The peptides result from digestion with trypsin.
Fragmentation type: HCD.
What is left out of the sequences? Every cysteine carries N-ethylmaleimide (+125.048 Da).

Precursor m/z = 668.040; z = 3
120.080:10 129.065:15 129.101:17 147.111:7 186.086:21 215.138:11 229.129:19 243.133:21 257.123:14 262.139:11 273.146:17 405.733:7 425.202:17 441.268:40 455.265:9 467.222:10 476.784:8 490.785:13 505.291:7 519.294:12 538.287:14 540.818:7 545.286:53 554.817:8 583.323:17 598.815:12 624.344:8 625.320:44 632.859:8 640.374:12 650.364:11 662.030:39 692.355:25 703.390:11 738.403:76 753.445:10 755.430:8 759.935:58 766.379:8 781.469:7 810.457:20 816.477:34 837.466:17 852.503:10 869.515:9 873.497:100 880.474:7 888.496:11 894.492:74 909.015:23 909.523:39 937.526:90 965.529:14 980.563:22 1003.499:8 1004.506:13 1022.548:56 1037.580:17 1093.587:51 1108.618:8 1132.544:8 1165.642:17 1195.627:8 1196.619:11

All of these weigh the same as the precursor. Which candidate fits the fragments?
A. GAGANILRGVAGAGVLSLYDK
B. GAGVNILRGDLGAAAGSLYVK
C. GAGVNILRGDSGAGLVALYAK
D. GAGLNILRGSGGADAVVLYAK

Select A (GAGANILRGVAGAGVLSLYDK).

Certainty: 99%
Peak labels:
- y(17)++, 873.497
- y(19)++, 937.526
- y(6), 738.403
- y(8), 894.492
- y(15)++, 759.935
- y(10), 1022.548
- y(11), 1093.587
- y(5), 625.320
- b(10), 909.523
- precursor-H2O+++, 662.030
- y(16)++, 816.477
- y(18)++, 909.015
- b(11), 980.563
- b(3), 186.086
- b(9), 810.457
- a(4), 229.129
- y(7), 837.466
- b(14)++, 583.323
- b(14), 1165.642
- y(1)-H2O, 129.101
- b(12), 1037.580
- y(3), 425.202
- b(2), 129.065
- y(4), 538.287
- b(4), 257.123
- y(9), 965.529
- b(11)++, 490.785
- b(12)++, 519.294
- y(14)++, 703.390
- y(2), 262.139
- b(6)-NH3, 467.222
- b(10)++, 455.265
- b(13), 1108.618
- b(13)++, 554.817
- b(15)++, 632.859
- b(15)-NH3++, 624.344
- y(1), 147.111
- b(9)++, 405.733